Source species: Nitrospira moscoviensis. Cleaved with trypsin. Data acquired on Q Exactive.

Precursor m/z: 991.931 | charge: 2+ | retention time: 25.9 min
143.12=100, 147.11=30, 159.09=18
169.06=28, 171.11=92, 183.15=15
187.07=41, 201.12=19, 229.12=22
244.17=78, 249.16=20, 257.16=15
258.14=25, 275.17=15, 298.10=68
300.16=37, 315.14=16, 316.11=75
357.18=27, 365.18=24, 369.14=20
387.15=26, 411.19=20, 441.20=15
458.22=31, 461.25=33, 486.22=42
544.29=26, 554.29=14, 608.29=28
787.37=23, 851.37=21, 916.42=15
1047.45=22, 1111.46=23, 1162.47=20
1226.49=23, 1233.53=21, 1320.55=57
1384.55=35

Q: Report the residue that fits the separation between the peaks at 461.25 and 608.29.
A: Observed 147.04, residue mass 147.04, matched to methionine (M) with oxidation.

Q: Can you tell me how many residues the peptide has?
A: Residues: 17.

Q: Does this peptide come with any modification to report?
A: Yes. On the peptide: oxidation on M14.

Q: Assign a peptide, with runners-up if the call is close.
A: AVEGEISADMENEM[Oxidation]WQK
Probability: 99%

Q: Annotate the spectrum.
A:
- a2, 143.12
- y1, 147.11
- immonium W, 159.09
- int(EG-H2O), 169.06
- b2, 171.11
- int(EG), 187.07
- int(IS), 201.12
- int(VE), 229.12
- y2-H2O, 257.16
- y2-NH3, 258.14
- y2, 275.17
- int(EGE-H2O), 298.10
- b3, 300.16
- int(WQ), 315.14
- int(EGE), 316.11
- b4, 357.18
- a5, 458.22
- y3, 461.25
- b5, 486.22
- y4-CH4SO, 544.29
- y4, 608.29
- y6-CH4SO, 787.37
- y6, 851.37
- y7-CH4SO, 916.42
- y8-CH4SO, 1047.45
- y8, 1111.46
- y9, 1226.49
- y10-CH4SO, 1233.53
- y11-CH4SO, 1320.55
- y11, 1384.55